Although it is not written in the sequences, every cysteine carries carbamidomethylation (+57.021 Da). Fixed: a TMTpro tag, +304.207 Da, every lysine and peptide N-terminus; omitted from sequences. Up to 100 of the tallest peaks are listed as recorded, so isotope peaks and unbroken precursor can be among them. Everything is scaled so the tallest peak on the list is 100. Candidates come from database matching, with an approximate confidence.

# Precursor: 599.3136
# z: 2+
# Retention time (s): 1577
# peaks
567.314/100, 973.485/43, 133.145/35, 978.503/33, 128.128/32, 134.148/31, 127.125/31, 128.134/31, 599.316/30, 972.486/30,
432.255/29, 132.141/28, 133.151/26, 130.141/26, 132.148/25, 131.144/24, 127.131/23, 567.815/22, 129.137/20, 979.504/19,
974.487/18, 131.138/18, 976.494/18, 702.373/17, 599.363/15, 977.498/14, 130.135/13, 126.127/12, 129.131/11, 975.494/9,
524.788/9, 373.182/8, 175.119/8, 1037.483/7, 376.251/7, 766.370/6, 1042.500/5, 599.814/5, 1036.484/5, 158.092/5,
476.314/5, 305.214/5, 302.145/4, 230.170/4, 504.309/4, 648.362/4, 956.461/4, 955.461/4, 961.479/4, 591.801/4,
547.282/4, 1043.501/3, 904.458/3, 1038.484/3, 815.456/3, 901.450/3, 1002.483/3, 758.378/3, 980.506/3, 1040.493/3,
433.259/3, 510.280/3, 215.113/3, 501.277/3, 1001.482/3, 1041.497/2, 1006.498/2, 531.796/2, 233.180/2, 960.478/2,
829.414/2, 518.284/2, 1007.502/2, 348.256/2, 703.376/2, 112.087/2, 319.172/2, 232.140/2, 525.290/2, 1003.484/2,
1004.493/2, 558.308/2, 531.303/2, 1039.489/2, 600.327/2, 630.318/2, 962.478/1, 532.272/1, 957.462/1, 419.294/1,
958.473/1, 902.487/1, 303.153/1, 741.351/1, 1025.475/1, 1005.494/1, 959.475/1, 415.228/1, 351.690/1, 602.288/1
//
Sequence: AQM[Oxidation]DLSGR, probability 0.99
Modifications: oxidation on M3
Molecular formula: C42[13C]7H85N13[15N]2O17S
Precursor mass error: -1.5 ppm
Explained intensity: 66%
Bond coverage: 7 of 7
Protein's organism: Homo sapiens
Order taken from the database: none
Marked peaks:
| m/z | ion |
|---|---|
| 112.087 | imm(R-NH3) |
| 126.127 | tag reporter |
| 127.125 | tag reporter |
| 127.131 | tag reporter |
| 128.128 | tag reporter |
| 128.134 | tag reporter |
| 129.131 | tag reporter |
| 129.137 | tag reporter |
| 130.135 | tag reporter |
| 130.141 | tag reporter |
| 131.138 | tag reporter |
| 131.144 | tag reporter |
| 132.141 | tag reporter |
| 132.148 | tag reporter |
| 133.145 | tag reporter |
| 133.151 | tag reporter |
| 134.148 | tag reporter |
| 158.092 | y1-NH3 |
| 175.119 | y1 |
| 215.113 | y2-NH3 |
| 232.140 | y2 |
| 302.145 | y3-NH3 |
| 305.214 | intact tag |
| 319.172 | y3 |
| 348.256 | a1 |
| 376.251 | b1 |
| 415.228 | y4-NH3 |
| 432.255 | y4 |
| 433.259 | y4 iso1 |
| 476.314 | a2 |
| 504.309 | b2 |
| 547.282 | y5 |
| 567.314 | parent-CH4SO^2+ |
| 567.815 | parent-CH4SO^2+ iso1 |
| 599.316 | parent^2+ |
| 599.814 | parent^2+ iso1 |
| 630.318 | y6-CH4SO |
| 702.373 | b4-CH4SO |
| 703.376 | b4-CH4SO iso1 |
| 758.378 | y7-CH4SO |
| 766.370 | b4 |
| 815.456 | b5-CH4SO |
| 902.487 | b6-CH4SO |

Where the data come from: Source organism: Homo sapiens. The proteins were cleaved with trypsin. Instrument = Orbitrap Exploris 480; fragmentation = HCD.